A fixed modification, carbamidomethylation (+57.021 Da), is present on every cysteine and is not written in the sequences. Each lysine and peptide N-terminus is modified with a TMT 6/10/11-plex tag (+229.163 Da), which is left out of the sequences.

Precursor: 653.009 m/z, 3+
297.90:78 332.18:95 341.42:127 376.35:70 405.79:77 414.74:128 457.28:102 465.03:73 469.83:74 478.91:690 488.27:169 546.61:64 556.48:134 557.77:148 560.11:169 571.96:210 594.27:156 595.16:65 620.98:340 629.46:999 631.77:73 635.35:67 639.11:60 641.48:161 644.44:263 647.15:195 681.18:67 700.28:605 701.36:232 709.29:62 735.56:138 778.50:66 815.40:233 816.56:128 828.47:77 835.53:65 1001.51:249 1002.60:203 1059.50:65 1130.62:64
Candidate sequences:
- NLHSFQWDPDLTVR (prob. 0.99)
PTMs: only the fixed ones; Elemental formula: C86[13C]4H134N23[15N]O25; Intensity explained: 71%; Bonds covered: 8 of 13; Protein: Nucleolar protein 16 (PAPYR_10431, A0ABQ8U613); Protein positions: 43-56; Species: Paratrimastix pyriformis; Peptide ends: one end was not made by the enzyme
Marked peaks: y4 at 488.27 | y6 at 700.28 | y7 at 815.40 | y8 at 1001.51 | y10²⁺ at 639.11 | b2 at 457.28 | b3 at 594.27 | b3²⁺ at 297.90 | b4²⁺ at 341.42 | b5 at 828.47 | b5²⁺ at 414.74 | b6²⁺ at 478.91 | b7²⁺ at 571.96 | b8²⁺ at 629.46 | b10²⁺ at 735.56 | y9-H2O²⁺ at 556.48 | p-H2O³⁺ at 647.15 | b3 13C at 595.16 | y6 13C at 701.36 | y7 13C at 816.56 | y8 13C at 1002.60

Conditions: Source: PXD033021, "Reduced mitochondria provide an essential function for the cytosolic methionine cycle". This sample is of Paratrimastix pyriformis origin. Sample conditions: material: cells; tmt channels: differential centrifugation subcellular fractions (LOPIT). Protease for the digest: trypsin. Instrument: Orbitrap Fusion, CID. Fragment tolerance: 0.5 m/z.